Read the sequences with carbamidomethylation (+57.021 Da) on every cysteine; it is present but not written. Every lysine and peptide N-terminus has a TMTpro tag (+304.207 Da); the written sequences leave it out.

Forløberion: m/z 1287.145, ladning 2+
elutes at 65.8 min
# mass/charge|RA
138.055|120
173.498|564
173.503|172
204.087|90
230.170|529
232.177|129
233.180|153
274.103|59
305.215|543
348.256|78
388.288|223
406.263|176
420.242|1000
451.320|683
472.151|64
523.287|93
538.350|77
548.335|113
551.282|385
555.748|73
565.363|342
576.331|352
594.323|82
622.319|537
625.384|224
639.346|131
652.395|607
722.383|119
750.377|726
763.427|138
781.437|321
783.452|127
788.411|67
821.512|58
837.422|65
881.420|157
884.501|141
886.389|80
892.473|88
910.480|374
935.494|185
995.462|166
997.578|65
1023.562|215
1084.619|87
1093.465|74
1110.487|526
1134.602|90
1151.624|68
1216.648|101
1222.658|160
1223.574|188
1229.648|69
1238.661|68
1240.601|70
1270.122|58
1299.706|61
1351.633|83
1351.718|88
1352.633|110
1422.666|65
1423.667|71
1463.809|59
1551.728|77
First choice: DMAQMNDLQAQLEESNK
ID confidence: secure, 99%
Runners-up: none in contention
Formula: C94[13C]14H179N25[15N]4O38S2 | Share of listed intensity explained: 64% | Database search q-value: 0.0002 | Protein: Unconventional myosin-XVIIIa (Myo18a, D3ZFD0) | Protein positions: 1762-1778 | Organism: Rattus norvegicus | Order not fixed by the main ion series: none
Ions assigned:
| m/z | ion |
|---|---|
| 305.22 | whole tag |
| 420.24 | b1 |
| 451.32 | y1 |
| 523.29 | a2 |
| 548.34 | y2-NH3 |
| 551.28 | b2 |
| 565.36 | y2 |
| 594.32 | a3 |
| 622.32 | b3 |
| 652.40 | y3 |
| 722.38 | a4 |
| 750.38 | b4 |
| 763.43 | y4-H2O |
| 781.44 | y4 |
| 881.42 | b5 |
| 892.47 | y5-H2O |
| 910.48 | y5 |
| 995.46 | b6 |
| 1023.56 | y6 |
| 1093.47 | b7-NH3 |
| 1110.49 | b7 |
| 1134.60 | y7-NH3 |
| 1151.62 | y7 |
| 1222.66 | y8 |
| 1223.57 | b8 |
| 1351.63 | b9 |
| 1352.63 | b9 M+1 |
| 1422.67 | b10 |
| 1423.67 | b10 M+1 |
| 1463.81 | y10 |

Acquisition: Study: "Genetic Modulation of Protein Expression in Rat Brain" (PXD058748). The sample was taken from Rattus norvegicus. Sample details: material: whole brain. Protein cleavage by trypsin. The mass spectrometer used was Orbitrap Fusion, with HCD as the fragmentation method.